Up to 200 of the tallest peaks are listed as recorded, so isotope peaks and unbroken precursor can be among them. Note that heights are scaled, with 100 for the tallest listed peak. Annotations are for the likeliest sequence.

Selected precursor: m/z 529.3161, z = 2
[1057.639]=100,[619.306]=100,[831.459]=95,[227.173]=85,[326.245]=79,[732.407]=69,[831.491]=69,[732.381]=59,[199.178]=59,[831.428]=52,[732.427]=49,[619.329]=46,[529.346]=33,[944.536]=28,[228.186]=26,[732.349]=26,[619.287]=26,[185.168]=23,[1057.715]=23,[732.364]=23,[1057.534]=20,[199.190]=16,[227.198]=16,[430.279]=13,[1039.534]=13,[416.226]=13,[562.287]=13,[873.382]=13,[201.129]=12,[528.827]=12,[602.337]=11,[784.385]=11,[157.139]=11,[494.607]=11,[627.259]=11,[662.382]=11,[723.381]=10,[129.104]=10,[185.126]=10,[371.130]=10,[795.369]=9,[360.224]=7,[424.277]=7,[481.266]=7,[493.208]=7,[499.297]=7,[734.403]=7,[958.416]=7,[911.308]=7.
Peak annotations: y4 = 360.224 | y6 = 562.287 | y7 = 619.306 | y8 = 732.381 | y9 = 831.459 | y9++ = 416.226 | y10 = 944.536 | b2 = 227.173 | b3 = 326.245 | y1-H2O = 129.104 | a2 = 199.178
Best match: LLVIGDSGVGK (0.95)
Calculated monoisotopic mass: 1056.6179 Da
Error: -0.2 ppm
Explained intensity: 40%
Backbone bonds with an ion: 6 of 10
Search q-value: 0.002
Measured neutral mass: 1056.618 Da
Stretches of unproven order: D6-S7, G8-K11

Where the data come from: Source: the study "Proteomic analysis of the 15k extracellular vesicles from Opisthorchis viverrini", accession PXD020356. Species: Opisthorchis viverrini. Conditions of this sample: material: extracellular vesicles pelleting at 15,000 g (microvesicles); extract: EV cargo (luminal) proteins. The sample was digested using trypsin. Mass spectrometer: TripleTOF 6600.